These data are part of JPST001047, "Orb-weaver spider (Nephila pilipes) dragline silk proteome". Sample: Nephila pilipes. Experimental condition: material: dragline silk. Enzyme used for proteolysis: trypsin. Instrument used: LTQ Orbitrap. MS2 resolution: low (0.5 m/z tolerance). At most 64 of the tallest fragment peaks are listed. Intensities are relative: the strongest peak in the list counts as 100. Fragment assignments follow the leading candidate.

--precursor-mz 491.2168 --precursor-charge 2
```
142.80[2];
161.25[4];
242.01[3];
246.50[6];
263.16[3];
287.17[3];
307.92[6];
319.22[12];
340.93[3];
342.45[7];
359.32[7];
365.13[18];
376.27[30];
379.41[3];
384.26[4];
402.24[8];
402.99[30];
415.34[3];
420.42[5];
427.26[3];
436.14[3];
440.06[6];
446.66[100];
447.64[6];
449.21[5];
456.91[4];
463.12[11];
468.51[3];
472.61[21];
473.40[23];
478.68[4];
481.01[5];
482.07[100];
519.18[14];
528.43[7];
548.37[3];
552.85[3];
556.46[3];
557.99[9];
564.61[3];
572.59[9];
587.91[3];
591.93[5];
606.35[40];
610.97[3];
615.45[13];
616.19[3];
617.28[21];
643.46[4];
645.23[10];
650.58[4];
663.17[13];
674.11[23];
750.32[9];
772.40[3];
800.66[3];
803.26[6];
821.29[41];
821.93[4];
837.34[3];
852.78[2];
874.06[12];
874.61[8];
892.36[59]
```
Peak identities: 161.25 is y2; 319.22 is y4; 365.13 is b4; 376.27 is y5; 463.12 is y6; 482.07 is prec-H2O^2; 519.18 is b6; 606.35 is b7; 617.28 is y8; 645.23 is b8-H2O; 663.17 is b8; 674.11 is y9; 750.32 is b9; 803.26 is b10-H2O; 821.29 is b10; 837.34 is y10; 892.36 is b11
Top hit: SGYGPGSGSAAA
Certainty: firm, 99%
Error: -0.9 ppm
Matched intensity: 52%
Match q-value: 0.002
Protein match: Major ampullate spidroin 3B variant 1 (MaSp3B1, A0A8X6QY90)
Position in protein: 604-615
Protein's organism: Nephila pilipes
Termini: one end was not made by the enzyme
Residues whose order the peaks leave open: S1-G2, P5-G6